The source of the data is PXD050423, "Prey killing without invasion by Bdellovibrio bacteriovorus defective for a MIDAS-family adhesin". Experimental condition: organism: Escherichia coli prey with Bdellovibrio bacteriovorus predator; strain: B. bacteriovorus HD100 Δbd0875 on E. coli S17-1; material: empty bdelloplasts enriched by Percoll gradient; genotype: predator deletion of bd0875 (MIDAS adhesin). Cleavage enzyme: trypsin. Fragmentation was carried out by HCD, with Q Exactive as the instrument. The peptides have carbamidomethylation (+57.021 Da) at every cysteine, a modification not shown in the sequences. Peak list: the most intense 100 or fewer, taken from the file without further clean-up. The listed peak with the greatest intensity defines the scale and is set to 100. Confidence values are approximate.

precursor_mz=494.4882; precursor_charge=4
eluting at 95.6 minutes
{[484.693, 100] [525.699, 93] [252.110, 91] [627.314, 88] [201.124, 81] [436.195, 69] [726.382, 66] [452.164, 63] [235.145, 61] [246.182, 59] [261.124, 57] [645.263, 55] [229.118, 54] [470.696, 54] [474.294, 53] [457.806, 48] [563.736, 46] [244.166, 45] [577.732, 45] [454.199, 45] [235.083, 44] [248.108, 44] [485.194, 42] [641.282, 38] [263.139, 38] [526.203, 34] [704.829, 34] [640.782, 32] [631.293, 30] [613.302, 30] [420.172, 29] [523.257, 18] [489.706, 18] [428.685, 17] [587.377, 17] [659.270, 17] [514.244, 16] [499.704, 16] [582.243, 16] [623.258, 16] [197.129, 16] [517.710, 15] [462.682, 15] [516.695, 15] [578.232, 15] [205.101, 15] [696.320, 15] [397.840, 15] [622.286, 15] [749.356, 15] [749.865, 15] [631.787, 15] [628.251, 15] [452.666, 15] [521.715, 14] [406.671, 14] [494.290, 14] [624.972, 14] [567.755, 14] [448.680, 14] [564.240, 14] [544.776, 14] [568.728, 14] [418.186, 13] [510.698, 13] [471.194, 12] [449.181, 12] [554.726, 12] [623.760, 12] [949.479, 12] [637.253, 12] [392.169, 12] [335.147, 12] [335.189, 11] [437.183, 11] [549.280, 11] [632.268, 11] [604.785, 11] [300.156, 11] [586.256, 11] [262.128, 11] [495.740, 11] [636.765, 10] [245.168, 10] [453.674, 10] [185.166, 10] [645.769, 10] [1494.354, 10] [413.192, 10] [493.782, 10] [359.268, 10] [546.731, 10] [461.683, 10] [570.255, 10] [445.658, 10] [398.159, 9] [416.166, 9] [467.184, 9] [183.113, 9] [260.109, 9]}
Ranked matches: {"NHTTIFSEWYALDLVK with a calcium ion in place of two protons (+37.947 Da) (unlocalised)": "90%"}
Interpreted peaks: y2 (246.182), y3 (359.268), y4 (474.294), y5 (587.377), y10^2 (631.293), y11^2 (704.829), b2 (252.110), b4 (454.199), b8^2 (484.693), b9^2 (577.732), b10^2 (659.270), y10-H2O^2 (622.286), y11-NH3^2 (696.320), b2-NH3 (235.083), b3-H2O (335.147), b4-H2O (436.195), b4-NH3 (437.183), b5-H2O (549.280), b9-H2O^2 (568.728), internal ALD (300.156), b8^2 iso1 (485.194), b9^2 iso1 (578.232)